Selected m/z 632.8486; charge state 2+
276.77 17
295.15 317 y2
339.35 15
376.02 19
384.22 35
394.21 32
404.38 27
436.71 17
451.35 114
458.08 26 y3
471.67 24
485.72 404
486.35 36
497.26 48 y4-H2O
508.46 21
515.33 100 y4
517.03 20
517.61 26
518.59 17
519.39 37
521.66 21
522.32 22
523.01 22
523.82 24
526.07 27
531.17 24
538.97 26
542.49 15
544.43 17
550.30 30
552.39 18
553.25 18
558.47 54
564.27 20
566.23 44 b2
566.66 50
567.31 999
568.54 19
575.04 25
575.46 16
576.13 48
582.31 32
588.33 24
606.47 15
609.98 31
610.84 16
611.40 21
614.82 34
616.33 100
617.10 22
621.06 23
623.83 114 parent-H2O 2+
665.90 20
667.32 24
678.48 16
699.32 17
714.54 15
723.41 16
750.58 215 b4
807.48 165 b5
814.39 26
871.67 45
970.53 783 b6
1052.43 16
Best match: (tmtpro)-NFAIGYYL, probability 95%
Molecular formula: C56[13C]7H90N10[15N]2O15
Precursor error: +0.2 ppm
Explained intensity: 39%
Bonds covered: 4 of 7
Source protein: Glutaminase kidney isoform, mitochondrial (Gls, D3Z7P3)
Specificity: one end was not made by the enzyme

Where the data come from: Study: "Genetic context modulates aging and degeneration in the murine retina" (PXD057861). Species: Mus musculus. Conditions of this sample: material: retina; mixed conditions: nine mouse strains at 4, 12 and 18 months, both sexes, plus pooled carrier channel. Proteolytic enzyme: trypsin. The instrument was Orbitrap Eclipse, and the fragmentation method was CID. Low-resolution MS/MS; allow 0.5 m/z on fragment masses.